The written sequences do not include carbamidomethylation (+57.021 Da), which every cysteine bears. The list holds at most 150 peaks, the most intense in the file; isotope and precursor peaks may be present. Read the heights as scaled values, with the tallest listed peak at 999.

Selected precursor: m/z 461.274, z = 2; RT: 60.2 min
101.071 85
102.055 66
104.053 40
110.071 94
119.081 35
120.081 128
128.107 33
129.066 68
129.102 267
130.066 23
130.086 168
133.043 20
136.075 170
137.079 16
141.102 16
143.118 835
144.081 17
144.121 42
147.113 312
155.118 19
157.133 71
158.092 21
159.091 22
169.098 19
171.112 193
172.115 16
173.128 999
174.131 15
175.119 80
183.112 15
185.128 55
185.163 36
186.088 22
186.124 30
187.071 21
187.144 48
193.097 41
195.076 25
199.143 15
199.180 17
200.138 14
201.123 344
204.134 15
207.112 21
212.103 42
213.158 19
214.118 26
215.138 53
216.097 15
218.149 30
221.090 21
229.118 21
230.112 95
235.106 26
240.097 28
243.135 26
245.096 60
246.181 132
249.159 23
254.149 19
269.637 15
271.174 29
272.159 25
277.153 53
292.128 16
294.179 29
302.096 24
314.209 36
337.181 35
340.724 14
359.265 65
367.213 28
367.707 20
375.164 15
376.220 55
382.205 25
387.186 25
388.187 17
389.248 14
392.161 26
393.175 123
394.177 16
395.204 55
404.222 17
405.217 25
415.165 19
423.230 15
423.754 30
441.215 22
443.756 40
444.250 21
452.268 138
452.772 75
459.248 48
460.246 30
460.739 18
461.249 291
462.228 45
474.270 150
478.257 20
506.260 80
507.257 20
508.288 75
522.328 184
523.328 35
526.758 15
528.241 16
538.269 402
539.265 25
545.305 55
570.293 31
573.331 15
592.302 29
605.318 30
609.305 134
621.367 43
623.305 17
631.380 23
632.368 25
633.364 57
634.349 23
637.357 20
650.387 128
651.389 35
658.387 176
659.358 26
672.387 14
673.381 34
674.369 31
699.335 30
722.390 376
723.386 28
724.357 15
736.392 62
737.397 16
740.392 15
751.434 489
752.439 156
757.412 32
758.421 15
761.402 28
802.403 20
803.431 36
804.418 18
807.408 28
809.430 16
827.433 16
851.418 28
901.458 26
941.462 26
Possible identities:
* GLTQYLVK, probability 99%
Modified residues: none; Molecular formula: C43H72N10O12; Theoretical neutral mass: 920.5331 Da; Bonds covered: 6 of 7; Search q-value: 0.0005; Observed mass: 920.533 Da; Order not shown by the fragments: G1-L2
Annotation: a2 (143.12) | y6 (751.43) | y1 (147.11) | y1-H2O (129.10) | b2 (171.11) | y4 (522.33) | immonium Y (136.08) | y1-NH3 (130.09) | y6 isotope (752.44) | parent-H2O^2 (452.27) | y2 (246.18) | y5 (650.39) | internal TQY (393.18) | immonium Q (101.07) | internal LTQY (506.26) | parent-H2O^2 isotope (452.77) | y3 (359.27) | y5-NH3 (633.36) | y6^2 (376.22) | a2 isotope (144.12) | y4 isotope (523.33) | y5 isotope (651.39) | y7-H2O^2 (423.75) | y6-H2O^2 (367.21) | b4-H2O (382.21) | b3 (272.16) | y6-NH3^2 (367.71) | b3-H2O (254.15) | immonium Y isotope (137.08) | b2 isotope (172.12) | internal TQY isotope (394.18) | internal TQY-H2O (375.16)
Probably mixed in: TVLAPM[Oxidation]FK [z=2] - b2 (201.12) | y2 (294.18) | b3 (314.21) | y3 (441.22) | y4 (538.27) | y5 (609.31) | y6 (722.39)

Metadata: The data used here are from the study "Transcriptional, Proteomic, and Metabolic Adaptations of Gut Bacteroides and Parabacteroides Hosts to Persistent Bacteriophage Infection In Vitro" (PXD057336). Digestion of the proteins employed trypsin. Fragmentation by HCD; spectra measured on Orbitrap Exploris 480.